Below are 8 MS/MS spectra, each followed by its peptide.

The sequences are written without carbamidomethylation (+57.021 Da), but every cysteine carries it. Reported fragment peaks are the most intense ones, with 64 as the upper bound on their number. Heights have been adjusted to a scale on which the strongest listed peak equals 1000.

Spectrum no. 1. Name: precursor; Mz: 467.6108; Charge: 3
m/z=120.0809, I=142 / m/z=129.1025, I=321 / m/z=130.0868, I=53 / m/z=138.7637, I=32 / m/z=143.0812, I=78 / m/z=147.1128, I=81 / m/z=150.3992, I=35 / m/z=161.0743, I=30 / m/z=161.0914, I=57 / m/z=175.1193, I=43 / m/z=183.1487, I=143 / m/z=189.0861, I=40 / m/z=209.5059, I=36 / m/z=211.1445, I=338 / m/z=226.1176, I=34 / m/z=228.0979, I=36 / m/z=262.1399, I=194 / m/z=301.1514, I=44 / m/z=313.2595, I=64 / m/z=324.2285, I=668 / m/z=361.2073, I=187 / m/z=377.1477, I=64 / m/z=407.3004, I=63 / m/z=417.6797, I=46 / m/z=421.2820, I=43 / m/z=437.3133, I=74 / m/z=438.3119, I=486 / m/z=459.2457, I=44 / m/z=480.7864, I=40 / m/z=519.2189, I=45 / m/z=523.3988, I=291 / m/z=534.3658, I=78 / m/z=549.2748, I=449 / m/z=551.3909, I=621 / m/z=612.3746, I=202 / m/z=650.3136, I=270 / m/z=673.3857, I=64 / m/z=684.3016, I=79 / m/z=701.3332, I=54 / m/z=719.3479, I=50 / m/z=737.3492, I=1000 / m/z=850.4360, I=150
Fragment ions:
ion	m/z
y1 +K	147.1128
y2 +D	262.1399
y3 +V	361.2073
y5 +GM	549.2748
y6 +T	650.3136
y7 +S	737.3492
y8 +I	850.4360
b4	438.3119
b5 +I	551.3909
y1-H2O	129.1025
y1-NH3	130.0868
y7-H2O	719.3479
b2-NH3	211.1445
b4-NH3	421.2820
b5-NH3	534.3658
b6-NH3 2+	324.2285
a5	523.3988
int ST-CO	161.0914
int ST	189.0861
int STGM	377.1477
int PLII	437.3133
Proposed peptide: KVPLIISTGMVDK
Probability: 0.99
Chemical formula: C63H113N15O18S | Calculated monoisotopic mass: 1399.8109 Da | Error: -0.2 ppm

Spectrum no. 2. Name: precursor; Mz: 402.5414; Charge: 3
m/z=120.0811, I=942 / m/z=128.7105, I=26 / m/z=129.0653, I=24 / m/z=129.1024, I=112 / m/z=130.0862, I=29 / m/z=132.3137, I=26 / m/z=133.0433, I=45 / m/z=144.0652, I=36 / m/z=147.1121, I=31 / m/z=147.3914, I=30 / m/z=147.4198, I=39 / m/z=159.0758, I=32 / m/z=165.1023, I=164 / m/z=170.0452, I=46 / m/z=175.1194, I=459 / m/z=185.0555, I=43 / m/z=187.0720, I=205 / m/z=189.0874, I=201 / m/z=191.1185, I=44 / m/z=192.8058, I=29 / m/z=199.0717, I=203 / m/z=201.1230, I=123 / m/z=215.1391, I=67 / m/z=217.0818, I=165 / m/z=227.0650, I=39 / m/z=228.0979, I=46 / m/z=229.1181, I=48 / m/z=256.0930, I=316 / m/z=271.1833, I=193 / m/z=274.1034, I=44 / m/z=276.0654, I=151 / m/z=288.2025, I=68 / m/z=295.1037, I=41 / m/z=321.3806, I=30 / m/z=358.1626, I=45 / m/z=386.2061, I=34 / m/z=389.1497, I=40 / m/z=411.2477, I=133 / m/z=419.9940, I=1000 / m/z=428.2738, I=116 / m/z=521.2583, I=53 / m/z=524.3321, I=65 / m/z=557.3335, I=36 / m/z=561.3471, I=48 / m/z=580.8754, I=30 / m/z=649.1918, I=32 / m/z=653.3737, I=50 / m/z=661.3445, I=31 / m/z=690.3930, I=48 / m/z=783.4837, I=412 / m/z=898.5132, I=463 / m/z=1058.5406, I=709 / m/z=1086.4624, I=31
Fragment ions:
ion	m/z
y1 +R	175.1194
y3 +PR	428.2738
y4 2+ +L	271.1833
y6 +LE	783.4837
y7 +D	898.5132
y8 +C	1058.5406
y3-NH3	411.2477
y4-NH3	524.3321
y5-NH3	653.3737
y8-NH3 2+	521.2583
int DL-CO	201.1230
int DL	229.1181
int CD	276.0654
int DLE	358.1626
int CDL	389.1497
imm F	120.0811
imm C(cam)	133.0433
Proposed peptide: FCDLELPRR
Probability: 0.99
Chemical formula: C52H84N16O15S | Calculated monoisotopic mass: 1204.6023 Da | Error: +0.1 ppm | From protein: Uncharacterized protein DDB_G0284459-like isoform X1 (LOC113502792, A0A7E5WHX9) | Protein positions: 93-101 | Organism: Trichoplusia ni

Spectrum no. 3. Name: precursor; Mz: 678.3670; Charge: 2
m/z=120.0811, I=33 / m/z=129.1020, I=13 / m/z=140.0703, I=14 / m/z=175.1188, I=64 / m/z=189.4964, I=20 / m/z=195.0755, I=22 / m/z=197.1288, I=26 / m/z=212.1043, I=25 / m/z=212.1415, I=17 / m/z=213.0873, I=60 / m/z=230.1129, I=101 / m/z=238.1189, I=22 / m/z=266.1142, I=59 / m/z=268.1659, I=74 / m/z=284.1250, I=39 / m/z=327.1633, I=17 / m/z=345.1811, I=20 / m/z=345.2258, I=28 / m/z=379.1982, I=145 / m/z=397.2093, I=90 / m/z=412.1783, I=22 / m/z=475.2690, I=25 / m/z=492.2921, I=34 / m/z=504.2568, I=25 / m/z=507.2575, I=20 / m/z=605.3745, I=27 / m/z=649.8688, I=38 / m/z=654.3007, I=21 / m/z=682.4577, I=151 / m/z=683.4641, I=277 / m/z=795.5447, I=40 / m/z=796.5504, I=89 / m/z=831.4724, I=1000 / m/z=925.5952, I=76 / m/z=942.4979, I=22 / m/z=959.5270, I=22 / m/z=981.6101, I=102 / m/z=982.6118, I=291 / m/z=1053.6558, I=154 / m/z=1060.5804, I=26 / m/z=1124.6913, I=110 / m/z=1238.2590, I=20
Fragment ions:
ion	m/z
y1 +R	175.1188
y3 +GL	345.2258
y4 +F	492.2921
y5 +L	605.3745
y7 +PE	831.4724
y8 +Q	959.5270
y9 +T	1060.5804
b4	397.2093
y4-NH3	475.2690
y8-NH3	942.4979
b4-H2O	379.1982
b5-H2O	507.2575
a3	268.1659
int TQ-H2O	212.1043
int TQ	230.1129
int TQP	327.1633
imm F	120.0811
Proposed peptide: (-17.03)-QAITQPELFGLR
Probability: 0.99
Chemical formula: C62H98N16O18 | Calculated monoisotopic mass: 1354.7245 Da | Error: -3.7 ppm

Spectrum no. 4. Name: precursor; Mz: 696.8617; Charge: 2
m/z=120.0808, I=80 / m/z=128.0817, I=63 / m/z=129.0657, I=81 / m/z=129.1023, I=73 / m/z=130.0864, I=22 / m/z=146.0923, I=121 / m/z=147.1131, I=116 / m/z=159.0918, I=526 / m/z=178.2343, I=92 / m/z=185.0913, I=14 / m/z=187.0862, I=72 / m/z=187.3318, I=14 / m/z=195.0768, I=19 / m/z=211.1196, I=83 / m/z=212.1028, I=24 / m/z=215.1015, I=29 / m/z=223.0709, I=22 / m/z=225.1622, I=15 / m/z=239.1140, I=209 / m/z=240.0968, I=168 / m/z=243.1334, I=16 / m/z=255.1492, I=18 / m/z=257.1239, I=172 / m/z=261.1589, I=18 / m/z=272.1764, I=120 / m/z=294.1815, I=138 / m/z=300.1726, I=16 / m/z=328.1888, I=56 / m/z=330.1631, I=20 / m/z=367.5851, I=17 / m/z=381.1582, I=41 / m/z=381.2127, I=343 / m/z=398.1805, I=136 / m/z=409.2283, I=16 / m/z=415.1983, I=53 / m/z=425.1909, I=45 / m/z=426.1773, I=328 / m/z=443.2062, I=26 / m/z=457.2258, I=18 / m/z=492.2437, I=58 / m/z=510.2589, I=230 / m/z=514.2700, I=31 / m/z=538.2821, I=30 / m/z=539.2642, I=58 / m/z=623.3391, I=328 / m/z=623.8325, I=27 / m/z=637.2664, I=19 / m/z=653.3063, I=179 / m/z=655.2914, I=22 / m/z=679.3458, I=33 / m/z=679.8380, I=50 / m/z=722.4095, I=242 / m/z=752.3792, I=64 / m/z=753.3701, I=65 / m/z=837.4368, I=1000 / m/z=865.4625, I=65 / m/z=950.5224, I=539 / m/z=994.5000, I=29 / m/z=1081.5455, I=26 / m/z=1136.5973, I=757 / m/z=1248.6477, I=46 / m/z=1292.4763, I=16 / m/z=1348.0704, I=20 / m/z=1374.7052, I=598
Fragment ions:
ion	m/z
y1 +K	147.1131
y2 +F	294.1815
y3 +S	381.2127
y4 +E	510.2589
y5 +L	623.3391
y6 +V	722.4095
y7 +D	837.4368
y8 +I	950.5224
y9 +W	1136.5973
b2 +QQ	257.1239
b3 +W	443.2062
y1-H2O	129.1023
y1-NH3	130.0864
y4-H2O	492.2437
y10-H2O 2+	623.8325
b2-H2O	239.1140
b2-NH3	240.0968
b3-H2O	425.1909
b3-NH3	426.1773
b4-H2O	538.2821
b4-NH3	539.2642
b5-H2O	653.3063
b6-H2O	752.3792
b6-NH3	753.3701
b7-H2O	865.4625
b8-H2O	994.5000
b9-H2O	1081.5455
int DV	215.1015
int LE	243.1334
int WI-CO	272.1764
int WI	300.1726
int IDV	328.1888
int WID	415.1983
int WIDV	514.2700
imm F	120.0808
imm W	159.0918
Proposed peptide: QQWIDVLESFK
Probability: 0.99
Chemical formula: C65H97N15O19 | Calculated monoisotopic mass: 1391.7085 Da | Error: +0.2 ppm

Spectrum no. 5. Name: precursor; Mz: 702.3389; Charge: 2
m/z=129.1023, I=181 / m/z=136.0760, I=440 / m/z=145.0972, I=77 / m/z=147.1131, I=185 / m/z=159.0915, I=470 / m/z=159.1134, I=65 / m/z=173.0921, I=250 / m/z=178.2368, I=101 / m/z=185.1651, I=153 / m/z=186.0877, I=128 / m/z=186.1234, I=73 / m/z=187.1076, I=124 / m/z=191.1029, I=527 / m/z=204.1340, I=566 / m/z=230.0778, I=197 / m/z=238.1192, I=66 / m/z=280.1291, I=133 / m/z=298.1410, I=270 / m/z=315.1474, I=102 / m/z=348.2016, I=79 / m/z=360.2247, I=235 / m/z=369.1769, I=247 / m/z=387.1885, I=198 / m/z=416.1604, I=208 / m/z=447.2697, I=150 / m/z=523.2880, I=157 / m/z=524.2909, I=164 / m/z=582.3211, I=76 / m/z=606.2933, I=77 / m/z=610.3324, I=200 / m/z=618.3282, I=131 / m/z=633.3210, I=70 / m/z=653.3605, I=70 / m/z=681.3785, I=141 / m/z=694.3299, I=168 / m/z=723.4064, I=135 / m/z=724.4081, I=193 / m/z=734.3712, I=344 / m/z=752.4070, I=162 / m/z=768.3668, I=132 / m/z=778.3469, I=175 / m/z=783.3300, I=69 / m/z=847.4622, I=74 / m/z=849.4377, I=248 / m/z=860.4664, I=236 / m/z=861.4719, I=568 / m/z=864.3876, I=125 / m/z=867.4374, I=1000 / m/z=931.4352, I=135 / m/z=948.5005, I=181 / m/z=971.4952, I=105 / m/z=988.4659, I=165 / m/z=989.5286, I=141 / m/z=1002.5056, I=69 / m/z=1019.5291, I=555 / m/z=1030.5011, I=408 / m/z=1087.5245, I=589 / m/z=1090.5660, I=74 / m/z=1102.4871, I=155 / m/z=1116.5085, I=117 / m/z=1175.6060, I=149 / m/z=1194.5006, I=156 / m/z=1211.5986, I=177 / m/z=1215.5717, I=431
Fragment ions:
ion	m/z
y1 +K	147.1131
y2 +G	204.1340
y4 +GV	360.2247
y5 +Y	523.2880
y7 +TV	723.4064
y8 +H	860.4664
b2 +ND	230.0778
b3 +W	416.1604
y1-H2O	129.1023
y2-H2O	186.1234
y2-NH3	187.1076
y9-NH3	971.4952
imm Y	136.0760
imm W	159.0915
Proposed peptide: NDWQHTVYGVGK
Probability: 0.99
Chemical formula: C63H90N18O19 | Calculated monoisotopic mass: 1402.6630 Da | Error: +0.2 ppm

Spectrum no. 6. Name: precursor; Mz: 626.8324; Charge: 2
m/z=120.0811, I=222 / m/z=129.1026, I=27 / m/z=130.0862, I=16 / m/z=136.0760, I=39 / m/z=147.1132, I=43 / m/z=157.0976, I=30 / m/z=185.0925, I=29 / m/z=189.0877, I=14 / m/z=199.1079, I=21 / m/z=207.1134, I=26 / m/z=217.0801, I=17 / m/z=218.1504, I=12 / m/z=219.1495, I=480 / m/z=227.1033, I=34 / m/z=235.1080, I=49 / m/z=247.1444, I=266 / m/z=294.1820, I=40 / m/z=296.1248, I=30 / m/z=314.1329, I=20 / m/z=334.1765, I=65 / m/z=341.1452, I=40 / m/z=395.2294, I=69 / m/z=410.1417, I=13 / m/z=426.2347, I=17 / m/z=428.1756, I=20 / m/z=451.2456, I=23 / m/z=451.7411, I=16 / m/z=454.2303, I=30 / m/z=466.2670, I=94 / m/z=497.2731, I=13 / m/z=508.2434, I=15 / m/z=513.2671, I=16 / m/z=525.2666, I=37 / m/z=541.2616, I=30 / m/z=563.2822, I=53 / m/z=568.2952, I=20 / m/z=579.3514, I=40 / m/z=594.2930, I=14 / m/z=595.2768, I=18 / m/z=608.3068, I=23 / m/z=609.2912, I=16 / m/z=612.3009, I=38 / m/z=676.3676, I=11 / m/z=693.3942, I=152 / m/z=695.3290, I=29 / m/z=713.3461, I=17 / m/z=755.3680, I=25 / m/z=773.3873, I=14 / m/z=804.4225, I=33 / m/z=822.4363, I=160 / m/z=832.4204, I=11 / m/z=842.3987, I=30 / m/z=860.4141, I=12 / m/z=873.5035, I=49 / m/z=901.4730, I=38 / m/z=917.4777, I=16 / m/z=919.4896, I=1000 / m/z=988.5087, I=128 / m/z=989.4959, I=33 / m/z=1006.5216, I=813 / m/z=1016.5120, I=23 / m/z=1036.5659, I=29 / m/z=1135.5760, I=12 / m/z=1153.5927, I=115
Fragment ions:
ion	m/z
y1 +K	147.1132
y2 +F	294.1820
y3 +T	395.2294
y4 +A	466.2670
y5 +L	579.3514
y6 +N	693.3942
y7 +E	822.4363
y8 +P	919.4896
y9 +S	1006.5216
y10 +F	1153.5927
b2 +VF	247.1444
b3 +S	334.1765
y1-H2O	129.1026
y1-NH3	130.0862
y6-NH3	676.3676
y7-H2O	804.4225
y8-H2O	901.4730
y8-H2O 2+	451.2456
y9-H2O	988.5087
y9-NH3	989.4959
y10-H2O	1135.5760
y10-H2O 2+	568.2952
a2	219.1495
int SP-CO	157.0976
int SP	185.0925
int PE-CO	199.1079
int FS-CO	207.1134
int PE	227.1033
int FS	235.1080
int SPE-H2O	296.1248
int SPE	314.1329
int PEN	341.1452
int SPEN	428.1756
int PENL	454.2303
int PENLA	525.2666
imm F	120.0811
Proposed peptide: VFSPENLATFK
Probability: 0.99
Chemical formula: C59H89N13O17 | Calculated monoisotopic mass: 1251.6499 Da | Error: +0.2 ppm | From protein: Uncharacterized protein LOC113504943 isoform X1 (LOC113504943, A0A7E5WRJ9) | Protein positions: 438-448 | Organism: Trichoplusia ni

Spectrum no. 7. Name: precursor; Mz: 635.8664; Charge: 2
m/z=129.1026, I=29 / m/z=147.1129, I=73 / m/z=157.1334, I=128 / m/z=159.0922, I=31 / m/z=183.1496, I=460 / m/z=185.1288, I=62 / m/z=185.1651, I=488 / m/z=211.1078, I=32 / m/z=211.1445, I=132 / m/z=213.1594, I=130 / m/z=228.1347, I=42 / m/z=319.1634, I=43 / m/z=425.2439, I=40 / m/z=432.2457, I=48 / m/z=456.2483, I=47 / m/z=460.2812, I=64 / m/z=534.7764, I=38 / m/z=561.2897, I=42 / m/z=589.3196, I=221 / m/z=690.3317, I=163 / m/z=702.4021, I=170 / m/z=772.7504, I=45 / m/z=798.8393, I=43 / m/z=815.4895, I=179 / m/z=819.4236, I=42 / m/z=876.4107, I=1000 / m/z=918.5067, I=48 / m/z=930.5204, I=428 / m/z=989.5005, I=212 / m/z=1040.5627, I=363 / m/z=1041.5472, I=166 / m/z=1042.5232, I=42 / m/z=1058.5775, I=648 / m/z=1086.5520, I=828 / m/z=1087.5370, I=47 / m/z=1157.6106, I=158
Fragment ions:
ion	m/z
y1 +K	147.1129
y4 +EAL	460.2812
y5 +E	589.3196
y6 +I	702.4021
y7 +L	815.4895
y8 +D	930.5204
y9 +Q	1058.5775
b2 +IV	213.1594
b4 +QD	456.2483
y1-H2O	129.1026
y9-H2O	1040.5627
y9-NH3	1041.5472
a2	185.1651
int AL-CO	157.1334
int AL	185.1288
int VQ	228.1347
Proposed peptide: IVQDLIEEALK
Probability: 0.99
Chemical formula: C57H99N13O19 | Calculated monoisotopic mass: 1269.7180 Da | Error: +0.2 ppm | From protein: Nesprin-1-like isoform X1 (LOC113497210, A0A7E5VVT2) | Protein positions: 10186-10196 | Organism: Trichoplusia ni

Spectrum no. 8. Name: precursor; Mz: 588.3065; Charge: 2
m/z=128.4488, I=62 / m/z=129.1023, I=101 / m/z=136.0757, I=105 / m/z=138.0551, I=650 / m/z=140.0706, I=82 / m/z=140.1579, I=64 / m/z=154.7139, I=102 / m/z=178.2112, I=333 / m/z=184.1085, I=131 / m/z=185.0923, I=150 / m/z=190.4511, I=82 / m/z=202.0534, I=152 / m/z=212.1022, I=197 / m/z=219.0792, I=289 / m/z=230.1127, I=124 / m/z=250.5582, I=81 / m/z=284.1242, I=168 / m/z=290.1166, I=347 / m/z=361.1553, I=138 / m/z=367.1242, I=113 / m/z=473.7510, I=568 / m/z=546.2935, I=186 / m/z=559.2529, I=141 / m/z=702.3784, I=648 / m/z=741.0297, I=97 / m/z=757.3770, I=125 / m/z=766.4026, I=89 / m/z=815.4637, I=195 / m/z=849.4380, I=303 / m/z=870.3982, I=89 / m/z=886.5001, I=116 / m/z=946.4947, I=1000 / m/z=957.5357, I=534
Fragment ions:
ion	m/z
y6	546.2935
y8 +GV	702.3784
y9 +L	815.4637
y10 +A	886.5001
y11 +A	957.5357
b2 +AM(+15.99)	219.0792
b3 +A	290.1166
b4 +A	361.1553
y1-H2O	129.1023
Proposed peptide: AM(+15.99)AALGVAVDGGK
Probability: 0.90
Chemical formula: C49H86N14O17S | Calculated monoisotopic mass: 1174.6016 Da | Error: -2.7 ppm

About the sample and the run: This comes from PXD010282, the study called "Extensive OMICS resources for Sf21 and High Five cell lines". Species in the dataset: Spodoptera frugiperda and Trichoplusia ni. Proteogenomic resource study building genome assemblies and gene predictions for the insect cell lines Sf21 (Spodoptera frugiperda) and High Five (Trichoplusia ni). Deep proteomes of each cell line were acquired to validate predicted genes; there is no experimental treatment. Protein digestion was performed with trypsin. Charge deconvolution was applied to those fragments whose charge was readable.